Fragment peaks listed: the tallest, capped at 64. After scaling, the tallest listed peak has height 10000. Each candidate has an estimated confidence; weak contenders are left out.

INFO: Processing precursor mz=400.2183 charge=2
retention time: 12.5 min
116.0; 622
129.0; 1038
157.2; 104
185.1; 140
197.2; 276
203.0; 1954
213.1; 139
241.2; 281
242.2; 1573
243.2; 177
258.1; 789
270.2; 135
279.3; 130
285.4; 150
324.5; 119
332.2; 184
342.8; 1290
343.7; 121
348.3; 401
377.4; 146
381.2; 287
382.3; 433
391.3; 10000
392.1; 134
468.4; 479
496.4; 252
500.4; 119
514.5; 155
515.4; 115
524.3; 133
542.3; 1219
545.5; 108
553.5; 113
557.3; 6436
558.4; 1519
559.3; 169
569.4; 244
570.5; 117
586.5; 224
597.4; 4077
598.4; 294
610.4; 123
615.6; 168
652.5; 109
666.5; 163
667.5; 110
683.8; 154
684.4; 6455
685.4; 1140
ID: TRPIESP
Est. probability: 95%
Mods: none | Chemical formula: C34H58N10O12 | Monoisotopic mass: 798.4236 Da | Backbone bonds with an ion: 4 of 6 | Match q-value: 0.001 | Source protein: ATP synthase subunit alpha (atpA, P37808) | Residues: 126-132 | Peptide ends: one end was not made by the enzyme
Assignments:
116.0: y1
203.0: y2
542.3: y5
258.1: b2
468.4: b4
597.4: b5
684.4: b6
342.8: b6^2+
241.2: b2-NH3
569.4: a5
391.3: precursor-H2O^2+
598.4: b5 isotope
685.4: b6 isotope

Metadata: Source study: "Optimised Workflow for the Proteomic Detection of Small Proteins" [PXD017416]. Sample source (organism): Bacillus subtilis subsp. subtilis str. 168. The sample: strain: 168 trp+; material: cells (intracellular proteins); extract: Arg-C digest; method: LTQ Orbitrap Elite, CID. The fragments were produced by CID. Fragment m/z values are accurate only to about 0.5.